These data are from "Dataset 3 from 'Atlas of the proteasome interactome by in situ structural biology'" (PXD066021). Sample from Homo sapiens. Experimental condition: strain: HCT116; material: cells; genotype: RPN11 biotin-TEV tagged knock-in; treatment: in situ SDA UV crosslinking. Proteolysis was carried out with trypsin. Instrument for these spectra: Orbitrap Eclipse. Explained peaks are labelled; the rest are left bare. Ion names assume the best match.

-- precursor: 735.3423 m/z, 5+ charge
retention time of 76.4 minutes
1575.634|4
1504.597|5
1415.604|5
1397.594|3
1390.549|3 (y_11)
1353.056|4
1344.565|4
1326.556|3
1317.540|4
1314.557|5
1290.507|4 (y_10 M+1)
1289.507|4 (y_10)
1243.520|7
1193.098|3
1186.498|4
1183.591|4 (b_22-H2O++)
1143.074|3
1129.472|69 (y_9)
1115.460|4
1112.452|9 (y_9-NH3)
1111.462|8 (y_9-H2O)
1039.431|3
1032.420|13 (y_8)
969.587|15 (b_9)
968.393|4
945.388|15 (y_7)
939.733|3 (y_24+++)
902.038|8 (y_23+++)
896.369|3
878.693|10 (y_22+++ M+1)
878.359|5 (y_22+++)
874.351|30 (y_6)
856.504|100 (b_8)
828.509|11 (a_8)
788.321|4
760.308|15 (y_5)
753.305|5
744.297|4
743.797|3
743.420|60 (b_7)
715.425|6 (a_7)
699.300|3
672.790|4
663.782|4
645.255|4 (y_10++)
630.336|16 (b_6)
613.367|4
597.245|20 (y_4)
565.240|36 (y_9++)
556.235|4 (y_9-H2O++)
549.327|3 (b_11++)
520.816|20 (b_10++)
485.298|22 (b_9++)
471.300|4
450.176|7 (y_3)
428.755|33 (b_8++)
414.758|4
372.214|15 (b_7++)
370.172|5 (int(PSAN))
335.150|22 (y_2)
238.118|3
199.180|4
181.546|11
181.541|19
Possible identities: {"RPYGVGLLIAGYD(-18.01)DMGPHIFQTC(+57.02)PSANYFDC(+57.02)R": "40%", "RPYGVGLLIAGYDD(-18.01)MGPHIFQTC(+57.02)PSANYFDC(+57.02)R": "40%", "RPYGVGLLIAGYDDMGPHIFQT(-18.01)C(+57.02)PSANYFDC(+57.02)R": "5%", "none of these": "15%"}
Localization is not certain.
From protein: Proteasome subunit alpha type-1 (PSMA1, P25786)
Location: 126-157
Observed mass: 3671.675 Da